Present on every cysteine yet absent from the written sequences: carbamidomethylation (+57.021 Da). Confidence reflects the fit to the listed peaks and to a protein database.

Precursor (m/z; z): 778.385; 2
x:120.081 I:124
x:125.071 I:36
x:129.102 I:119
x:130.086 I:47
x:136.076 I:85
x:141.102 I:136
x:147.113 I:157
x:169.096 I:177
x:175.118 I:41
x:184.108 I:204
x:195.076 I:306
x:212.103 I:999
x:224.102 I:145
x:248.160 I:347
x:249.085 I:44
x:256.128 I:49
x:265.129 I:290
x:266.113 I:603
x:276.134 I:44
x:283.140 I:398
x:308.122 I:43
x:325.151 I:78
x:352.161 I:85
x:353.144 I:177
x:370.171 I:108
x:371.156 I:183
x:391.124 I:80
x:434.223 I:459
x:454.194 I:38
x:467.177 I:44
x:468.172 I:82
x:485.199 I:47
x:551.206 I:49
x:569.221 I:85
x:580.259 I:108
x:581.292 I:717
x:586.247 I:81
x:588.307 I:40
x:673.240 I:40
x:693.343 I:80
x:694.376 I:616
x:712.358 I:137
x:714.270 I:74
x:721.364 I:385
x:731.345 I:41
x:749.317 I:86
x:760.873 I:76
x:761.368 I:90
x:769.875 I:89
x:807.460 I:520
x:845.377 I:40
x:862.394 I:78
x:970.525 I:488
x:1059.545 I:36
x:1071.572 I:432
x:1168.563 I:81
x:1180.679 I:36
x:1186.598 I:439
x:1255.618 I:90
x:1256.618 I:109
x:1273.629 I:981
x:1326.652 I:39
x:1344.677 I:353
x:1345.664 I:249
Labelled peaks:
y1: 147.113
y2: 248.160
y4: 434.223
y5: 581.292
y6: 694.376
y7: 807.460
y8: 970.525
y9: 1071.572
y10: 1186.598
y11: 1273.629
y12: 1344.677
y13++: 721.364
b2: 212.103
b3: 283.140
b4: 370.171
b5: 485.199
b6: 586.247
b8: 862.394
y1-H2O: 129.102
y1-NH3: 130.086
y11-H2O: 1255.618
y12-H2O: 1326.652
y13-H2O++: 712.358
b2-NH3: 195.076
b3-H2O: 265.129
b3-NH3: 266.113
b4-H2O: 352.161
b4-NH3: 353.144
b5-NH3: 468.172
b6-NH3: 569.221
a2: 184.108
precursor-NH3++: 769.875
internal-PA-CO: 141.102
internal-PA: 169.096
internal-PAS: 256.128
internal-PASD: 371.156
internal-SDTY: 467.177
imm F: 120.081
imm Y: 136.076
y11-H2O isotope: 1256.618
Sequences that fit: {"NPASDTYIIFGETK": 0.99}
PTMs: none | Formula: C70H106N16O24 | Calculated mass: 1554.7566 Da | Intensity explained: 87% | Precursor neutral mass: 1554.755 Da | Order not fixed by the main ion series: G11-E12

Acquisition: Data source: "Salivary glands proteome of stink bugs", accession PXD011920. Experimental condition: material: salivary glands (mature females); extract: soluble protein, trypsin digest. The sample was digested using trypsin. Acquisition instrument: Q Exactive Plus.